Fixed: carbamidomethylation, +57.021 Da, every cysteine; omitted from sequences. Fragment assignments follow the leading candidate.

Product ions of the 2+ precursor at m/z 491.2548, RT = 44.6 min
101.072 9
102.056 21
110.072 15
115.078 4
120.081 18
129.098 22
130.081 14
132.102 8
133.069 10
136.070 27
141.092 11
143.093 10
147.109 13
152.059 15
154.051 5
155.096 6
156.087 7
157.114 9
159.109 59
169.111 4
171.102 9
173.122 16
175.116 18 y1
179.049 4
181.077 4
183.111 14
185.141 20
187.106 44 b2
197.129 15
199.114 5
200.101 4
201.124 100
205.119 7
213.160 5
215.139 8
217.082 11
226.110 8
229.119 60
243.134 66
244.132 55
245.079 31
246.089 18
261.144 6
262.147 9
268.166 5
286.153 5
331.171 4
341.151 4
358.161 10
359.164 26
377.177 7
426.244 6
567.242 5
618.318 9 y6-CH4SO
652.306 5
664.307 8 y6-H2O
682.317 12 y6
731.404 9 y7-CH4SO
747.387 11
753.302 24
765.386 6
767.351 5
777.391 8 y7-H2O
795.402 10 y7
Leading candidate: SVLGTTTM(+15.99)R (low)

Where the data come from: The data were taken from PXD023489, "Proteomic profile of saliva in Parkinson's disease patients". The material is from Homo sapiens. The study asks whether the salivary proteome differs between Parkinson's disease patients and age- and sex-matched healthy controls, as a potential source of biomarkers. Saliva from 24 patients and 15 controls was analysed by label-free LC-MS/MS, and upstream regulators were predicted. Recorded for this sample: material: saliva. Proteolysis: trypsin. Mass spectrometer: Q Exactive.